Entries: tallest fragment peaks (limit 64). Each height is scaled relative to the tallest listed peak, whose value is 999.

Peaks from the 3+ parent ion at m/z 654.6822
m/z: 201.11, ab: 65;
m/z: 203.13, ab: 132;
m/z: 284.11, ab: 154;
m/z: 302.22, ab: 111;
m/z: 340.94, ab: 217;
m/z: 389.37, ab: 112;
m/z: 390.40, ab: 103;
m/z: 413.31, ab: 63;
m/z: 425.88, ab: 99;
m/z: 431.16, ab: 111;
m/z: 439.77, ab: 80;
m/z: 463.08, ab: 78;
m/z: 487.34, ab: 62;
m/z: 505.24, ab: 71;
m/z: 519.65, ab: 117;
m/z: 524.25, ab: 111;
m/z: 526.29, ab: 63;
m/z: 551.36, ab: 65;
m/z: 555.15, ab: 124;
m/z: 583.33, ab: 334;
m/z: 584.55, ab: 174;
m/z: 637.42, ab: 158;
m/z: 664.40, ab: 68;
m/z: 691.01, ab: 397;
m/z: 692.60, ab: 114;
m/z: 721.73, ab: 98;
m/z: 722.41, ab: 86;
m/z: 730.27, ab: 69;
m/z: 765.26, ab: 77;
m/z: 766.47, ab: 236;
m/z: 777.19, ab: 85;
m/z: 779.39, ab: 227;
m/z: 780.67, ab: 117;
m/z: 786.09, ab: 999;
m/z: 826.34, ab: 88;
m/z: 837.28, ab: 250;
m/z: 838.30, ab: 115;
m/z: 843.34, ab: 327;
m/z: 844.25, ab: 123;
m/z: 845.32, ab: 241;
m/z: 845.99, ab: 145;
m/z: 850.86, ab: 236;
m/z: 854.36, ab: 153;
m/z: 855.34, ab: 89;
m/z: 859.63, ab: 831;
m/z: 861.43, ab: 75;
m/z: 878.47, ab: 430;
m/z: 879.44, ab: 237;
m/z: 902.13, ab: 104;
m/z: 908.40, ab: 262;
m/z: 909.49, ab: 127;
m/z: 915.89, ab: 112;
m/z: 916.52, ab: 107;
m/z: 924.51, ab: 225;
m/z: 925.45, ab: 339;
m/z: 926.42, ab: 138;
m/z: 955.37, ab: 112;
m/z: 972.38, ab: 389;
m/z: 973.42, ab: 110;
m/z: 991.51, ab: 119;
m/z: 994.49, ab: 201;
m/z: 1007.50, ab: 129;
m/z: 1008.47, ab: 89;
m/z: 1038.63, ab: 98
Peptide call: RIITVPPFLAYGEEGDGK
Confidence: 99%
Modifications: none | Precursor mass error: -0.5 ppm | Bond coverage: 8 of 17 | Order taken from the database: R1-V5, Y11-E13, E14-G17
Ion assignments:
- 340.94: b6++
- 389.37: b7++
- 505.24: y5+
- 519.65: y10++ or b9++
- 555.15: b10++
- 583.33: b5+
- 837.28: y8-NH3+
- 838.30: y8-NH3+ M+1
- 854.36: y8+
- 855.34: y8+ M+1
- 908.40: b17++
- 924.51: b8+
- 925.45: y9+
- 926.42: y9+ M+1

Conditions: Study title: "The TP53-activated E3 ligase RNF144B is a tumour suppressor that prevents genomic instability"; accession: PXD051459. Origin (species): Mus musculus. Recorded for this sample: material: oncogene-expressing (E1A, HRas G12V) mouse embryonic fibroblasts; genotype: Rnf144b knockdown (shRNA); medium: DMEM with 10% FBS. The protease here was trypsin. Acquisition: HCD on Orbitrap Eclipse. Fragments were measured at unit resolution, so match them within 0.5 m/z.